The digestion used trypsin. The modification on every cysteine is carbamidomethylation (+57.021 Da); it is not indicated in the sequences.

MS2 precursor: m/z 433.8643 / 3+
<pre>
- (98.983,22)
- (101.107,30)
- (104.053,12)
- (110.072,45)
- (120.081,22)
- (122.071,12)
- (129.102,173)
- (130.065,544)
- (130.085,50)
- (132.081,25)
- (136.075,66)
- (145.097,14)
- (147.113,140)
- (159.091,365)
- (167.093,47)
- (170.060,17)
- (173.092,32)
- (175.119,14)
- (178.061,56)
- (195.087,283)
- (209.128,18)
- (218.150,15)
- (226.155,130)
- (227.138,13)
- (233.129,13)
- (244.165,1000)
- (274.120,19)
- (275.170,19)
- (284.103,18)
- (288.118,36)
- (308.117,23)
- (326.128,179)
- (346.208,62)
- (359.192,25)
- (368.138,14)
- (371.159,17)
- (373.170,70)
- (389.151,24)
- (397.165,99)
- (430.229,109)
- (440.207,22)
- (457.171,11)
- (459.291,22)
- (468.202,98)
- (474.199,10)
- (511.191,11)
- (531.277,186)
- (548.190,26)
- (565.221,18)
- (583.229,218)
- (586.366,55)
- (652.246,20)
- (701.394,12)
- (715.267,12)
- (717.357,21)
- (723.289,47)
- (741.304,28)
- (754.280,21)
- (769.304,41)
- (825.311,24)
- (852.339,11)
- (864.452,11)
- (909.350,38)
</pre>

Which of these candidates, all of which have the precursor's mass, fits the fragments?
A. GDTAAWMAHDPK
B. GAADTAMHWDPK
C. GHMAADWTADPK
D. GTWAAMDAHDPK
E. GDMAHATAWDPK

Option C, GHMAADWTADPK.

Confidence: 99%
Fragment matches: y2 = 244.165; immonium W = 159.091; b2 = 195.087; b6 = 583.229; y5 = 531.277; b3 = 326.128; y1-18 = 129.102; y1 = 147.113; y2-18 = 226.155; y4 = 430.229; b4 = 397.165; b5 = 468.202; y1-17 = 130.085; a2 = 167.093; immonium H = 110.072; b7 = 769.304; internal TAD = 288.118; internal TA = 173.092; immonium K = 101.107; y3 = 359.192; internal MAAD = 389.151; b3-18 = 308.117; a5 = 440.207; y6 = 717.357; internal MAA = 274.120; b6-18 = 565.221; internal TA-28 = 145.097; y2-17 = 227.138; immonium M = 104.053; b8-18 = 852.339; internal ADWT = 474.199